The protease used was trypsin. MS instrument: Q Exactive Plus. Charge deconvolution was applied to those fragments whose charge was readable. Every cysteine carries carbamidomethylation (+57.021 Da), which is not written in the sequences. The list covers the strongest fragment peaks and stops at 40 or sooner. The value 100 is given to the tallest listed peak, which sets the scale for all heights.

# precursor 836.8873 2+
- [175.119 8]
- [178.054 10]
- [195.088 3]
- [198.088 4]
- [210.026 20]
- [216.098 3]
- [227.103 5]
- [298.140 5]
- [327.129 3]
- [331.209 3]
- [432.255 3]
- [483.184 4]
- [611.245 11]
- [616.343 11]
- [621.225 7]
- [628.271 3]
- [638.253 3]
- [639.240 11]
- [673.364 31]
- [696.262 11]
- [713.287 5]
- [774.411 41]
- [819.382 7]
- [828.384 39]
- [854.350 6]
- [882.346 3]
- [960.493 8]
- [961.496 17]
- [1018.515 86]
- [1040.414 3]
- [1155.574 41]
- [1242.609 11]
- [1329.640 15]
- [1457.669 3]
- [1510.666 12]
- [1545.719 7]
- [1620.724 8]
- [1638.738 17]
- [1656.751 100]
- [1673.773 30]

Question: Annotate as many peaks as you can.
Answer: {"175.119": "y1", "198.088": "b2-H2O", "216.098": "b2", "327.129": "b3-H2O", "331.209": "y3", "432.255": "y4", "616.343": "y6", "638.253": "b6-H2O", "639.240": "b6-NH3", "673.364": "y7", "696.262": "b7-NH3", "713.287": "b7", "774.411": "y8", "882.346": "b8-NH3", "960.493": "y9", "1040.414": "b10-NH3", "1457.669": "y14"}

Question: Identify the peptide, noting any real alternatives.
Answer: QSESSHGWTGPSTGVR
How sure: 0.99